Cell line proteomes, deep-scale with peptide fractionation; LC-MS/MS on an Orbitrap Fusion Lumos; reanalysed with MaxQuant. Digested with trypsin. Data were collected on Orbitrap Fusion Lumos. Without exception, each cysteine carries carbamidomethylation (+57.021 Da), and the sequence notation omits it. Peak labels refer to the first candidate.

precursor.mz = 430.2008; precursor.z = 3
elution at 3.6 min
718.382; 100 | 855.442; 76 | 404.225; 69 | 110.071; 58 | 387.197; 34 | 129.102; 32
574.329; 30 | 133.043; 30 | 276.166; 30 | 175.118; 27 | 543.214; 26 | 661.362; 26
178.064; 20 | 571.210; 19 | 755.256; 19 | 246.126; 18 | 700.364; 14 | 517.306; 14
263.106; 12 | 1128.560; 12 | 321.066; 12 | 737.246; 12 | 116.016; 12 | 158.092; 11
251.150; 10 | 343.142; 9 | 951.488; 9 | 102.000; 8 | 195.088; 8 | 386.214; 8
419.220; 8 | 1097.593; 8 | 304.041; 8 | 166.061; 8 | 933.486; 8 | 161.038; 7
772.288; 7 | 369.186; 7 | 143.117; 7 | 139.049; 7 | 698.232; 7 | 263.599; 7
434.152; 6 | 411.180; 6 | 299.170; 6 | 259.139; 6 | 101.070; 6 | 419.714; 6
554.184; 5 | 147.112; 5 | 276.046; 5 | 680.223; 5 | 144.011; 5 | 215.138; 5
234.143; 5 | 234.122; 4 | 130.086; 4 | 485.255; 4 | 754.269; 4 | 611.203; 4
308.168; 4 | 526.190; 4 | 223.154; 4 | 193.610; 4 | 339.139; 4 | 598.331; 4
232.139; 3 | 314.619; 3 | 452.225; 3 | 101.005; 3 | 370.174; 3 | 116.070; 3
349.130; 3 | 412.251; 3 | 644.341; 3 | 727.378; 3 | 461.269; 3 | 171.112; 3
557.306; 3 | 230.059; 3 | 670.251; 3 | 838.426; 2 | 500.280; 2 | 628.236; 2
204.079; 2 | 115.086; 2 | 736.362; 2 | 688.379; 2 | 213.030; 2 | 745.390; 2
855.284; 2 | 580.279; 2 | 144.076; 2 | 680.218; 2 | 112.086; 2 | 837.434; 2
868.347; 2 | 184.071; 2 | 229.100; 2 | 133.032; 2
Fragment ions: 101.07 = imm. Q, 110.07 = imm. H, 112.09 = imm. R-NH3, 133.04 = a1, 143.12 = internal GL-CO, 158.09 = y1-NH3, 171.11 = internal GL, 175.12 = y1, 193.61 = y3-H2O^2, 195.09 = internal HG, 223.15 = internal IH-CO, 251.15 = internal IH, 259.14 = y2-NH3, 276.17 = y2, 299.17 = internal GLQ, 308.17 = internal IHG, 314.62 = b5^2, 321.07 = b2, 339.14 = internal HGSG, 349.13 = b6-H2O^2, 386.21 = y3-H2O, 387.20 = y3-NH3, 404.23 = y3, 411.18 = internal CIH, 419.22 = y8-H2O^2, 419.71 = y8-NH3^2, 434.15 = b3, 500.28 = y4-NH3, 517.31 = y4, 543.21 = a4, 557.31 = y5-NH3, 571.21 = b4, 574.33 = y5, 628.24 = b5, 661.36 = y6, 718.38 = y7, 754.27 = b7-H2O, 772.29 = b7, 837.43 = y8-H2O, 855.44 = y8, 1128.56 = y10
Call: CCIHGSGLQTR
Estimated confidence: almost certain, 99%
Monoisotopic mass: 1287.5812 Da | Bonds covered: 10 of 10